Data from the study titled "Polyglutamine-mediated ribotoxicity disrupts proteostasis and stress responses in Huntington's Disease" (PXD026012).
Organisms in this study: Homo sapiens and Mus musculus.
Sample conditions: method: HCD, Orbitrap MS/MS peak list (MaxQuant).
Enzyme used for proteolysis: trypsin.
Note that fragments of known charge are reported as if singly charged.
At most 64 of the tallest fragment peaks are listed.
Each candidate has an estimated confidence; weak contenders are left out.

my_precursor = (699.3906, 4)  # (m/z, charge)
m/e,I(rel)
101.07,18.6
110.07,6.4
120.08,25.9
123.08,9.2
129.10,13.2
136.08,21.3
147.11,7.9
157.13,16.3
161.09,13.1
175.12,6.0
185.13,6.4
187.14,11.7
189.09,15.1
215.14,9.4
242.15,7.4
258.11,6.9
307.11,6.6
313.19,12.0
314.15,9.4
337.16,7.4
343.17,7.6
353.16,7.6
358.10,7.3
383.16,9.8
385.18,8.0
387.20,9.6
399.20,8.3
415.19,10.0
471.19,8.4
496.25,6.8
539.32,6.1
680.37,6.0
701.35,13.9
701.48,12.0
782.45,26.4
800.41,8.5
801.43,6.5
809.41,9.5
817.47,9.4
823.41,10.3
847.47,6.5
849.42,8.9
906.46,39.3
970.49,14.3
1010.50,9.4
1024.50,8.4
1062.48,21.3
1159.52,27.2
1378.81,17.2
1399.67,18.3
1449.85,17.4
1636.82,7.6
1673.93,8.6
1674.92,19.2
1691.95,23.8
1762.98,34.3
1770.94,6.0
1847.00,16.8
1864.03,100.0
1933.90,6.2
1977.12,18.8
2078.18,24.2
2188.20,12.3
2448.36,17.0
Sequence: TSSVTLQTITAQNAAVQAVKAHSNILK
Confidence: fairly confident
Chemical formula: C120H208N36O40
Theoretical neutral mass: 2793.5349 Da
Bonds covered: 10 of 26
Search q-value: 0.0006
Neutral mass: 2793.533 Da
Peaks accounted for: 147.11 y1; 187.14 y3^2; 782.45 y7; 1378.81 y13; 1449.85 y14; 1691.95 y16; 1762.98 y17; 1864.03 y18; 1977.12 y19; 189.09 b2; 129.10 y1-H2O; 1673.93 y16-H2O; 1674.92 y16-NH3; 1847.00 y18-NH3; 2188.20 y21-H2O; 258.11 b3-H2O; 800.41 b8-H2O; 161.09 a2; 215.14 internal-TL; 242.15 internal-LQ; 385.18 internal-AQNA; 415.19 internal-TAQN; 101.07 immonium Q; 110.07 immonium H